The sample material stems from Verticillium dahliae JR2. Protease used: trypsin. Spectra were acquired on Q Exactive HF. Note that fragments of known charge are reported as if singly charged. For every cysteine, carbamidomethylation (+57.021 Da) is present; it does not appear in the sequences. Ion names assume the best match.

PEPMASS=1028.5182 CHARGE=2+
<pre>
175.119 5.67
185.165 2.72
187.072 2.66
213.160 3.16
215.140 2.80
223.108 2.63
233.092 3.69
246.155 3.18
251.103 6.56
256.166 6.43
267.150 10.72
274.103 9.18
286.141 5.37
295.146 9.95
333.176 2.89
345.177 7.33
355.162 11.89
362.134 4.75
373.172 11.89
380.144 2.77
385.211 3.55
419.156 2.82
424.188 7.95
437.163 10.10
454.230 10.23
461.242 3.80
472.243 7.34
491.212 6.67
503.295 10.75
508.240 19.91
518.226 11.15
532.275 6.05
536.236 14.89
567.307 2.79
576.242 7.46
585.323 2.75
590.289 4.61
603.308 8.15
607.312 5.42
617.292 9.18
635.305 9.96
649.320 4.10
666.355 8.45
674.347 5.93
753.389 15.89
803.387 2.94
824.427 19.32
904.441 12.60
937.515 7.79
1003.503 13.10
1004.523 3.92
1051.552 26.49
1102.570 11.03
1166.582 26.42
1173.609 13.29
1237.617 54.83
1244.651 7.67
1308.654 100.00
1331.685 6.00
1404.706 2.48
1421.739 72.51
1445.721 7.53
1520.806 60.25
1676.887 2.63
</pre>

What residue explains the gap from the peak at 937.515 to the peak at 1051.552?
gap=114.037; residue=asparagine (N); residue mass=114.043

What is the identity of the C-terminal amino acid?
R = arginine.

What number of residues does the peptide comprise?
A total of 20 residues.

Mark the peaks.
{"175.12": "y1", "185.17": "int(VI-28)", "187.07": "int(EG)", "213.16": "int(VI)", "223.11": "a2", "233.09": "b2-18", "246.16": "y2", "251.10": "b2", "256.17": "int(GVV)", "274.10": "int(SEG)", "286.14": "int(EGV)", "362.13": "b3-18", "373.17": "int(SEGV)", "380.14": "b3", "385.21": "int(EGVV)", "419.16": "b4-18", "437.16": "b4", "503.30": "y5", "508.24": "a5", "518.23": "b5-18", "536.24": "b5", "607.31": "a6", "617.29": "b6-18", "635.31": "b6", "666.36": "y6", "753.39": "y7", "824.43": "y8", "937.52": "y9", "1051.55": "y10", "1166.58": "y11", "1237.62": "y12", "1308.65": "y13", "1404.71": "y14-17", "1421.74": "y14", "1520.81": "y15", "1676.89": "y17"}

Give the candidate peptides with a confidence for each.
YSEGVVIAADNLASYGSLAR (secure, 99%)

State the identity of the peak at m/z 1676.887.
Peak at m/z 1676.887, assigned y17: the last 17 residues (GVVIAADNLASYGSLAR), charge 1+.